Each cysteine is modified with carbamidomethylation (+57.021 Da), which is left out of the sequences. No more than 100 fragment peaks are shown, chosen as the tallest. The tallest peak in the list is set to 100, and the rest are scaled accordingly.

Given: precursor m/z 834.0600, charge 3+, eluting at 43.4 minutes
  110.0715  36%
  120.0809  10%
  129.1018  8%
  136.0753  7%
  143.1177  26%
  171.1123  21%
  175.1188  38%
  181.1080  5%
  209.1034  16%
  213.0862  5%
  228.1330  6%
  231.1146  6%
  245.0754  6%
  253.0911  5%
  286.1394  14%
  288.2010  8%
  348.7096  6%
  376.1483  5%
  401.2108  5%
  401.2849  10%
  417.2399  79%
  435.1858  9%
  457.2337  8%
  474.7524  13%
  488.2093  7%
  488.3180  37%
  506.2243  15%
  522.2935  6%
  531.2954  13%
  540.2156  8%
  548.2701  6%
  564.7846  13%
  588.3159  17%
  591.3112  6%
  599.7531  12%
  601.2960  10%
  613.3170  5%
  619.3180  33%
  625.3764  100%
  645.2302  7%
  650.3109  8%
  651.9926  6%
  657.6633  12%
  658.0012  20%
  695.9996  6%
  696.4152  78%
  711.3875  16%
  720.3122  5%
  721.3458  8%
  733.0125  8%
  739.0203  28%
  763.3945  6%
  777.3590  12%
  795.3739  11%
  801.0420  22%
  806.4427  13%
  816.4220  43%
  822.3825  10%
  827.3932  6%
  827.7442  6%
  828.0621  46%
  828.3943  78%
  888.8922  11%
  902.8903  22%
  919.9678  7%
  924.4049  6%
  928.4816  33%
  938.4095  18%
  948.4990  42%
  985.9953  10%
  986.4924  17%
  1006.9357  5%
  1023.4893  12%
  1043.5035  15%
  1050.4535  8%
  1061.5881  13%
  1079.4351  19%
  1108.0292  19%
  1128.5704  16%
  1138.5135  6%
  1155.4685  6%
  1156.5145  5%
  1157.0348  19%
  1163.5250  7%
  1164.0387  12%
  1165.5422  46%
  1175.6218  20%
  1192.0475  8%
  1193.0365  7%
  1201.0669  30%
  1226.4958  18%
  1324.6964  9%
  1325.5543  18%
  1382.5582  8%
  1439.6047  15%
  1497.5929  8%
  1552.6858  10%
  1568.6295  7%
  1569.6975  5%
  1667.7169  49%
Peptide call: VADEDDYRDFVNLDHAHSLLR (90%)
Mods: none; Monoisotopic mass: 2499.1779 Da; Mass error: -7.9 ppm; Share of listed intensity explained: 74%; Source protein: Programmed cell death protein 2-like (PDCD2L, Q9BRP1); Residues: 192-212; Taxon: Homo sapiens; Residues whose order the peaks leave open: Y7-D9
Peak labels: 110.0715 [H immonium], 120.0809 [F immonium], 136.0753 [Y immonium], 143.1177 [a2], 171.1123 [b2], 175.1188 [y1], 181.1080 [HA-CO internal], 209.1034 [HA internal], 228.1330 [NL internal], 245.0754 [DE internal], 253.0911 [DH internal], 286.1394 [b3], 288.2010 [y2], 348.7096 [y6++], 401.2849 [y3], 417.2399 [y7++], 474.7524 [y8++], 488.3180 [y4], 522.2935 [y9-H2O++], 531.2954 [y9++], 540.2156 [b9++], 588.3159 [y10++], 625.3764 [y5], 645.2302 [b6], 696.4152 [y6], 711.3875 [y12++], 720.3122 [b12++], 739.0203 [y18+++], 777.3590 [y19+++], 801.0420 [y20+++], 828.0621 [p-H2O+++], 828.3943 [p-NH3+++], 902.8903 [b15++], 919.9678 [y15-NH3++], 928.4816 [y15++], 938.4095 [b16++], 948.4990 [y8], 985.9953 [y16++], 986.4924 [y16++ isotope], 1006.9357 [b17++], 1043.5035 [y17++], 1050.4535 [b18++], 1061.5881 [y9], 1079.4351 [b9], 1108.0292 [y18++], 1157.0348 [y19-NH3++], 1165.5422 [y19++], 1175.6218 [y10], 1192.0475 [y20-H2O++], 1201.0669 [y20++], 1226.4958 [b10], 1325.5543 [b11], 1439.6047 [b12], 1552.6858 [b13], 1667.7169 [b14]

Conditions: Taxon: Homo sapiens. Fragmentation mode: HCD.